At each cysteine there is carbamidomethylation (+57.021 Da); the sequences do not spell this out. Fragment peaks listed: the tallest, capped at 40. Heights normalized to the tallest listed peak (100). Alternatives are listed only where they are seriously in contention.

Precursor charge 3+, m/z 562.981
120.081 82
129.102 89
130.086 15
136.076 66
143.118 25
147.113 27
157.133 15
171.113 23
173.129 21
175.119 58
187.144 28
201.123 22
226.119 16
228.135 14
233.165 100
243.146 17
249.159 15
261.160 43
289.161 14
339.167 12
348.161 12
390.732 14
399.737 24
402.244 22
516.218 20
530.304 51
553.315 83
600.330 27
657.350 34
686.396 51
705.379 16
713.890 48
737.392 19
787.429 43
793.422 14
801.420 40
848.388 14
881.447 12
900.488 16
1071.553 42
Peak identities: y1 at 175.12, y2 at 289.16, y3 at 402.24, y4 at 530.30, y6 at 686.40, y7 at 801.42, y8 at 900.49, y10 at 1071.55, y11^2 at 600.33, y12^2 at 657.35, y13^2 at 713.89, y14^2 at 787.43, b2 at 261.16, y13-NH3^2 at 705.38, b2-H2O at 243.15, a2 at 233.17, internal-IN at 228.14, F immonium at 120.08
Best candidate: IFINKGNVDGVQINR - almost certain
Modifications: none; Elemental formula: C74H123N23O22; Theoretical neutral mass: 1685.9213 Da; Matched intensity: 55%; Backbone bonds with an ion: 12 of 14; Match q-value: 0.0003; Protein match: Neutral ceramidase (ASAH2, Q9NR71); Organism: Homo sapiens

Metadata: The protease used was trypsin.